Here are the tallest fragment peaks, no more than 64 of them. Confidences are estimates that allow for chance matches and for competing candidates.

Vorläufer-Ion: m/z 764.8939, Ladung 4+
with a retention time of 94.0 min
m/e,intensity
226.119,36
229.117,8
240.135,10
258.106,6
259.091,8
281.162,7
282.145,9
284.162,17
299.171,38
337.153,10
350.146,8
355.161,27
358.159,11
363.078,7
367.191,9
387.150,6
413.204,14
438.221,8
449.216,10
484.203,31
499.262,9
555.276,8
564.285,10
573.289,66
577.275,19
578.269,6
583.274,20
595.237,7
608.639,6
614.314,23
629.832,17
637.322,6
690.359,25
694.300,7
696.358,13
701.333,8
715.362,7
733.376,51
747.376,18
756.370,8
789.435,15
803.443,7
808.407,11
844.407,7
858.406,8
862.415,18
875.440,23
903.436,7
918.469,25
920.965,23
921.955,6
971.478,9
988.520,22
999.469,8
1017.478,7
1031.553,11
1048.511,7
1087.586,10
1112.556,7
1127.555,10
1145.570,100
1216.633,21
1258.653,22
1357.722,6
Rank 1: NALPDHVQIVEPQEEVLPK[Carboxymethyl]EPHSQHK (75%)
Identified fragments: 226.12: int(PQ), 229.12: int(VE), 259.09: int(EE), 281.16: b3-H2O, 282.15: b3-NH3, 284.16: int(PK[Carboxymethyl]), 299.17: b3, 337.15: int(EPQ-H2O), 350.15: int(PDH), 355.16: int(EPQ), 358.16: int(EEV), 367.19: y6²⁺, 387.15: int(QEE), 413.20: int(PK[Carboxymethyl]E), 438.22: b8²⁺, 449.22: int(PDHV), 484.20: int(EPQE), 499.26: y4, 564.29: y9-H2O²⁺, 573.29: y9²⁺, 577.28: int(PDHVQ), 583.27: int(PQEEV), 614.31: y15³⁺, 629.83: y10²⁺, 690.36: int(PDHVQI), 696.36: int(PQEEVL), 715.36: y6-H2O, 733.38: y6, 747.38: b7, 808.41: y13²⁺, 844.41: y7-H2O, 858.41: b8-NH3, 862.42: y7, 875.44: b8, 920.97: y15²⁺, 988.52: b9, 1048.51: y8, 1087.59: b10, 1127.56: y9-H2O, 1145.57: y9, 1216.63: b11, 1258.65: y10, 1357.72: y11

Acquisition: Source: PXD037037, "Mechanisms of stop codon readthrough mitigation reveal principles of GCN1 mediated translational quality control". The study covers Caenorhabditis elegans and Homo sapiens. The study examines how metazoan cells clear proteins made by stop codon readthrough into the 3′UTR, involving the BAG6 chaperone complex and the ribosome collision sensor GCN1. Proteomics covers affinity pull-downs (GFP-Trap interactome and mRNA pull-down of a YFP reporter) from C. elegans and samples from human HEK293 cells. Enzyme used for proteolysis: trypsin. The measurements used Q Exactive HF as the mass spectrometer and HCD for fragmentation.